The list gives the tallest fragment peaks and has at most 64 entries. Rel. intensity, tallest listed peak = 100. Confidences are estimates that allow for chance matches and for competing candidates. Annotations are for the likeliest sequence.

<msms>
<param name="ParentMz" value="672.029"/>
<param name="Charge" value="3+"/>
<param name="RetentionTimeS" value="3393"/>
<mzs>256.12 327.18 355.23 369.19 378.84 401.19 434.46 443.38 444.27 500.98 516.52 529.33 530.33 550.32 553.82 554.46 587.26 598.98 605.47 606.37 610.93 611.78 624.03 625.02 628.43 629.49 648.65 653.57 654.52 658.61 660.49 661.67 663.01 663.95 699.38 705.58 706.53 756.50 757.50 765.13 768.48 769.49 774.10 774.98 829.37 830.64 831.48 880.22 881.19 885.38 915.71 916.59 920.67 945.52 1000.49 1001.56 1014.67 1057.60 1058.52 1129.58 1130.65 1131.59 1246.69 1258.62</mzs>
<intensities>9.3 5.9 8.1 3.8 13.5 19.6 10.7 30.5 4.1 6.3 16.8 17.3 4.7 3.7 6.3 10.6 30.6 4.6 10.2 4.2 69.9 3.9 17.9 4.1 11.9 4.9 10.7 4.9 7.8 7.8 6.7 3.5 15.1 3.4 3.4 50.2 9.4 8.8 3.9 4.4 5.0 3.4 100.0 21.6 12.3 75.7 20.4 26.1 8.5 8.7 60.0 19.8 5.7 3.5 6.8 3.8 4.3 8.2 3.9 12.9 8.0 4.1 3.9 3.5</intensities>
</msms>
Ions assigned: b3 = 256.12 | b4 = 355.23 | y7^2+ = 378.84 | y3 = 401.19 | y8^2+ = 443.38 | y9^2+ = 500.98 | y13^3+ = 516.52 | y4 = 529.33 | y4 isotope = 530.33 | y10^2+ = 550.32 | y15^3+ = 587.26 | b6 = 605.47 | b6 isotope = 606.37 | y16^3+ = 610.93 | y11^2+ = 624.03 | y5 = 628.43 | y5 isotope = 629.49 | y17^3+ = 648.65 | b12^2+ = 658.61 | y6 = 699.38 | y12^2+ = 705.58 | y7 = 756.50 | y7 isotope = 757.50 | b7 = 768.48 | y13^2+ = 774.10 | y14^2+ = 830.64 | y15^2+ = 880.22 | y8 = 885.38 | y16^2+ = 915.71 | b17^2+ = 920.67 | y9 = 1000.49 | y9 isotope = 1001.56 | b9 = 1014.67 | b10 = 1129.58 | b10 isotope = 1130.65 | y11 = 1246.69 | b11 = 1258.62
Peptide: ALAVLHYFVDEGAVKPER
How sure: 0.99
Modified residues: none; Theoretical neutral mass: 2013.0684 Da; Share of listed intensity explained: 76%; Backbone bonds with an ion: 16 of 17; Order not shown by the fragments: P16-E17

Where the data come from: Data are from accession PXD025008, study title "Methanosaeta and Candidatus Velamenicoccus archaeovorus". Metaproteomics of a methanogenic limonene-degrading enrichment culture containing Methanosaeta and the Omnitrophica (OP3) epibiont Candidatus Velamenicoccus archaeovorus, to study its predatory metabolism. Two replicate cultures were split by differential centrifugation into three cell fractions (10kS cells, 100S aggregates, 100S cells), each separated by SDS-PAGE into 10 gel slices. Sample details: run type: fraction series; organism: Methanosaeta and Candidatus Velamenicoccus archaeovorus (enrichment culture); material: cells; medium: methanogenic medium with limonene as carbon source; extract: 10 000 S pellet (10kS cells); fraction: gel slice 10. The peptides result from digestion with trypsin. Acquisition: CID on LTQ Orbitrap Velos. Expect fragment mass errors of up to 0.5 m/z.